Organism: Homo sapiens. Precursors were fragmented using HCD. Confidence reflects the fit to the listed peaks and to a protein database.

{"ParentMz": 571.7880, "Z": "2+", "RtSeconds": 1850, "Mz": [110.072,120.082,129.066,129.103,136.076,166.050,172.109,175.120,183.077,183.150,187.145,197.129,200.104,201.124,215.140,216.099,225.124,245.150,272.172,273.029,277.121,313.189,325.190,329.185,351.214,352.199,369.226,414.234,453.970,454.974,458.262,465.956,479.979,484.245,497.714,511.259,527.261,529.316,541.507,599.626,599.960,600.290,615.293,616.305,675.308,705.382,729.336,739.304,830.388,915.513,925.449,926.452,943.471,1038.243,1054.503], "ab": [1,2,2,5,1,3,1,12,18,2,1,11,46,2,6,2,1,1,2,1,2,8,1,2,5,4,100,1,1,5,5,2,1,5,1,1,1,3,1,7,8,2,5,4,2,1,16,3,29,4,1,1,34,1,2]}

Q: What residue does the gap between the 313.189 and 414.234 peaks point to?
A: The spacing comes out at 101.045. That corresponds to threonine (T), residue mass 101.048.

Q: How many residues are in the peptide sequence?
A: The peptide is 10 residues long.

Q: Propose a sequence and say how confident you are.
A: AQLTNMDPPR, 99%

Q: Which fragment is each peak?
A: 172.11 is a2, 175.12 is y1, 183.08 is b2-NH3, 187.15 is internal LT-CO, 197.13 is internal LT-H2O, 200.10 is b2, 215.14 is internal LT, 216.10 is internal TN, 272.17 is y2, 313.19 is b3, 329.19 is internal LTN, 351.21 is y3-H2O, 352.20 is y3-NH3, 369.23 is y3, 414.23 is b4, 511.26 is b5-NH3, 527.26 is y9-H2O²⁺, 615.29 is y5, 729.34 is y6, 830.39 is y7, 925.45 is y8-H2O, 926.45 is y8-NH3, 943.47 is y8, 1054.50 is y9-NH3

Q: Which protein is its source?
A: MORN repeat-containing protein 5 (MORN5, Q5VZ52), residues 105 to 114.

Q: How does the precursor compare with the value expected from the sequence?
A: The error is +5.6 ppm relative to the theoretical m/z of 571.7848.